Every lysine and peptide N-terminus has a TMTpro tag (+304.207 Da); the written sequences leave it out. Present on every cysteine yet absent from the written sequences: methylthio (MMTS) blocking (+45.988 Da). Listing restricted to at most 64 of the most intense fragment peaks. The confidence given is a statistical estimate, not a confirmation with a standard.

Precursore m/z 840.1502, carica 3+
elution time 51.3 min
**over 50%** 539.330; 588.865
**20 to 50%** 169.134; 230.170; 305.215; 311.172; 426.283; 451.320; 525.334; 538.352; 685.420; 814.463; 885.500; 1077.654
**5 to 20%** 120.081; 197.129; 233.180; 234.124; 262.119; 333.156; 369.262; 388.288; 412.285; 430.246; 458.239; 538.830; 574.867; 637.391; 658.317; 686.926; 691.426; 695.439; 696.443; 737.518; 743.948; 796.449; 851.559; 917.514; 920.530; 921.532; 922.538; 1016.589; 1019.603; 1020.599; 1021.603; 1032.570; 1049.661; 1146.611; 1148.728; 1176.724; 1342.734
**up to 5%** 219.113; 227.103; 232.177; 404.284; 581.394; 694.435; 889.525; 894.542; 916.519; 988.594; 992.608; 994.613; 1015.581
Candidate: KNPEVPVNFAEFSK (confidence 99%)
Mods: only the fixed ones
Molecular formula: C98[13C]21H187N21[15N]6O31
Calculated mass: 2517.4413 Da
Bond coverage: 12 of 13
Source protein: High mobility group protein B3 (HMGB3, O15347)
Precursor neutral mass: 2517.429 Da
Order taken from the database: P3-E4
Annotated peaks: 539.330 -> b4++, 588.865 -> b5++, 538.352 -> y2, 685.420 -> y3, 451.320 -> y1, 311.172 -> int. PVN, 814.463 -> y4, 1077.654 -> b4, 885.500 -> y5, 426.283 -> b2++, 169.134 -> int. VP-CO, 305.215 -> whole tag, 851.559 -> b2, 1176.724 -> b5, 1342.734 -> y9, 197.129 -> int. VP, 737.518 -> b1, 120.081 -> immonium F, 1146.611 -> y7, 1148.728 -> a5, 1032.570 -> y6, 686.926 -> b7++, 234.124 -> int. NF-CO, 917.514 -> b11++, 743.948 -> b8++, 369.262 -> b1++, 262.119 -> int. NF, 637.391 -> b6++, 1049.661 -> a4, 458.239 -> int. PVNF, 333.156 -> int. NFA, 796.449 -> y4-H2O, 658.317 -> int. PVNFAE, 227.103 -> int. PE, 219.113 -> int. FA

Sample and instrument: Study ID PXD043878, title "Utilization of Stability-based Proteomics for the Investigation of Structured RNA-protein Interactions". Organism(s): Homo sapiens. Conditions of this sample: strain: LNCaP; material: nuclear lysate. Enzyme used for proteolysis: trypsin. Which instrument and fragmentation? Orbitrap Exploris 480 and HCD.